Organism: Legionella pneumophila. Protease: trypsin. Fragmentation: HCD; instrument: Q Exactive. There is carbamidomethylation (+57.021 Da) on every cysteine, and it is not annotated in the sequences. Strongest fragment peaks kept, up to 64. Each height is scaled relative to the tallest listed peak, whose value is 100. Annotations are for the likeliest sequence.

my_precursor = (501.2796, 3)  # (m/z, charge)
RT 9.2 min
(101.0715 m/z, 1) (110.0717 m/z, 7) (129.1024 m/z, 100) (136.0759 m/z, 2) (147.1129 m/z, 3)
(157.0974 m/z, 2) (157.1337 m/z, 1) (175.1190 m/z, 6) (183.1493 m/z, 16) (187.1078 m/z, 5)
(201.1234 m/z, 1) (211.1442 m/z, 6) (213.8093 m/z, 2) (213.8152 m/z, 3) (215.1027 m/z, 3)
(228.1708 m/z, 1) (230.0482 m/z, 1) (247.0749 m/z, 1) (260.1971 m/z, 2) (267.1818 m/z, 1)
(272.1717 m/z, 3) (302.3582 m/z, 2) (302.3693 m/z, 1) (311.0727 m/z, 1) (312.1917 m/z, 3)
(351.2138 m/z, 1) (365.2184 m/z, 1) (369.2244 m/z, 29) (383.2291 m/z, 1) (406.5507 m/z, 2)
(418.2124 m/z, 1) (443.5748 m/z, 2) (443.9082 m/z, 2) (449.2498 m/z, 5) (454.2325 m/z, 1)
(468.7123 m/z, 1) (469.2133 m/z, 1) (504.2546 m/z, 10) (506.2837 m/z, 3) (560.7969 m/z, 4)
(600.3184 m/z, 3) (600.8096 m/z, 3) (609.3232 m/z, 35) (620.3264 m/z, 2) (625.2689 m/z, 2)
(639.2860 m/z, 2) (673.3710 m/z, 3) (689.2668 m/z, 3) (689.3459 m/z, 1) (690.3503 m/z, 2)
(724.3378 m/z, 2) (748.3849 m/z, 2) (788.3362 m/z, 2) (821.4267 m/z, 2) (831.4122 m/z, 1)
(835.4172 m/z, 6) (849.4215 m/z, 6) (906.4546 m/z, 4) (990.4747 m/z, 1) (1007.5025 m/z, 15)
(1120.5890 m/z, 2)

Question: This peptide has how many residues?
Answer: It has 14 residues.

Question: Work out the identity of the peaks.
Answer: 175.1190 = y1; 272.1717 = y2; 369.2244 = y3; 506.2837 = y4; 620.3264 = y5; 748.3849 = y6; 835.4172 = y7; 418.2124 = y7^2+; 906.4546 = y8; 1007.5025 = y9; 504.2546 = y9^2+; 1120.5890 = y10; 560.7969 = y10^2+; 609.3232 = y11^2+; 406.5507 = y11^3+; 673.3710 = y12^2+; 449.2498 = y12^3+; 157.0974 = b2; 351.2138 = y3-H2O; 990.4747 = y9-NH3; 600.3184 = y11-H2O^2+; 600.8096 = y11-NH3^2+; 267.1818 = b3-H2O; 365.2184 = b4-NH3; 129.1024 = a2; 183.1493 = internal PI-CO; 211.1442 = internal PI; 228.1708 = internal VK; 312.1917 = internal PIT; 383.2291 = internal PITA; 101.0715 = Q immonium; 110.0717 = H immonium

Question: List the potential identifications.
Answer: GVKPITASQNHPPR - high, 99%